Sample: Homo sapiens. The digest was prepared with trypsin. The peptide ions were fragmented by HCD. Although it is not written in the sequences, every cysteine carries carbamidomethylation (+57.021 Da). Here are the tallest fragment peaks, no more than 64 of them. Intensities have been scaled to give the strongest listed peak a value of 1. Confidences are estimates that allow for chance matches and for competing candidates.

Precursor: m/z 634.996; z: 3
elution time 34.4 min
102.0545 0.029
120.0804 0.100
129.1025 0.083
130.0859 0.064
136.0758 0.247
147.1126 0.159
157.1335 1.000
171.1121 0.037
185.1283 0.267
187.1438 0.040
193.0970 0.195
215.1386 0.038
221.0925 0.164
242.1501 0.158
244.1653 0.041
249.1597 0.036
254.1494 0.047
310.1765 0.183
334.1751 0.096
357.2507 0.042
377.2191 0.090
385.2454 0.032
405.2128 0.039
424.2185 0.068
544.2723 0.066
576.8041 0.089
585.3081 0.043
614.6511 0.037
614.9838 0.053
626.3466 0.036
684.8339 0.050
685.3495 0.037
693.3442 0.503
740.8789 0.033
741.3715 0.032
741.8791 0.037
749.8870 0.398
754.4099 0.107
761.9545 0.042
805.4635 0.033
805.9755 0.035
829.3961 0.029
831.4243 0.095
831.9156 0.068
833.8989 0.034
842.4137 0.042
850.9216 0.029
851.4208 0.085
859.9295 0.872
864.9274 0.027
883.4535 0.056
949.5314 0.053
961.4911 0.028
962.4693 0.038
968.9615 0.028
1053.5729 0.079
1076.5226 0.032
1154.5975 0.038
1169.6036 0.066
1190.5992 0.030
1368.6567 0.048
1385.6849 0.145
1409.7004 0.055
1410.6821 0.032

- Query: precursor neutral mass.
  1901.966 Da, i.e. (m/z − 1.00728) × 3.

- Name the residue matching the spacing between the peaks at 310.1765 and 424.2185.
  The difference is 114.0420, which corresponds to asparagine (N), residue mass 114.0429.

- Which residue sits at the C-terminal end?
  Lysine, written K.

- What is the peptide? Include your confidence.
  AIGYLN[+0.9840]TGYQRQLNYK
Estimated confidence: secure, 99%
Competing matches: none in contention

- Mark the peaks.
  y1+ at 147.1126, y2+ at 310.1765, y3+ at 424.2185, y7+ at 949.5314, y9+ at 1169.6036, y9++ at 585.3081, y11+ at 1385.6849, y11++ at 693.3442, y12++ at 749.8870, y13++ at 831.4243, y14++ at 859.9295, b2+ at 185.1283, b3+ at 242.1501, b4+ at 405.2128, y1-H2O+ at 129.1025, y1-NH3+ at 130.0859, y11-NH3+ at 1368.6567, y11-NH3++ at 684.8339, y12-H2O++ at 740.8789, y12-NH3++ at 741.3715, y14-H2O++ at 850.9216, y14-NH3++ at 851.4208, a2+ at 157.1335, a4+ at 377.2191, IG internal at 171.1121, GY-CO internal at 193.0970, GY internal at 221.0925, IGY internal at 334.1751, immonium Y at 136.0758, y12-NH3++ isotope at 741.8791

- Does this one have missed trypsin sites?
  1 (after R11).

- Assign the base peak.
  Ion: a2+. m/z: 157.1335. Corresponds to the first 2 residues (AI), charge 1+, minus CO.

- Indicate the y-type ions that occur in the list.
  y1, y2, y3, y7, y9, y11, y12, y13 and y14.

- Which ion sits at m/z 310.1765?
  m/z 310.1765 is due to y2+, that is, the last 2 residues (YK), charge 1+.